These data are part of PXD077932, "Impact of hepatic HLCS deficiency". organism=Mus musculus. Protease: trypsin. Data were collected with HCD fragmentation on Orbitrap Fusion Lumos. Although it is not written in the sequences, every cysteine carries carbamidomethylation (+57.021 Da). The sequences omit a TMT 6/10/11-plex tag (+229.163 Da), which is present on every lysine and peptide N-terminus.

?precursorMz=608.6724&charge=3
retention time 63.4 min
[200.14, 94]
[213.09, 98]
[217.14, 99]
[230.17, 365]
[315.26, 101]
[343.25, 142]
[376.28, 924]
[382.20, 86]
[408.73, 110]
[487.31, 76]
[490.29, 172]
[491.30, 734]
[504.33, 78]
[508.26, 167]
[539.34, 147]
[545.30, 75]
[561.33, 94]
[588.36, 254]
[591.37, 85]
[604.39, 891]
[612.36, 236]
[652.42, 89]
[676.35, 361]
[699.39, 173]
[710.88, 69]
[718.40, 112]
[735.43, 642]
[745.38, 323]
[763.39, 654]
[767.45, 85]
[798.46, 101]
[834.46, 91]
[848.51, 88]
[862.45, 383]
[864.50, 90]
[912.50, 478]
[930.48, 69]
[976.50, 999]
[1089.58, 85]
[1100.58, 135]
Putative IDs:
1. IM(+15.99)ADSVNIMLDK (0.99)
Modified residues: oxidation on M2; Monoisotopic mass: 1822.9938 Da; Share of listed intensity explained: 81%; Source protein: Cytochrome P450 4A14 (Cyp4a14, O35728); Position in protein: 158-169; Taxon: Mus musculus; Observed mass: 1822.995 Da; Stretches of unproven order: none
Explained peaks: 376.28 y1 +K; 491.30 y2 +D; 604.39 y3 +L; 735.43 y4 +M; 848.51 y5 +I; 343.25 b1 +I; 490.29 b2 +M(+15.99); 561.33 b3 +A; 676.35 b4 +D; 763.39 b5 +S; 862.45 b6 +V; 976.50 b7 +N; 1089.58 b8 +I; 718.40 y4-NH3; 612.36 b4-CH4SO; 699.39 b5-CH4SO; 745.38 b5-H2O; 798.46 b6-CH4SO; 315.26 a1; 834.46 a6; 912.50 p++; 230.17 intact tag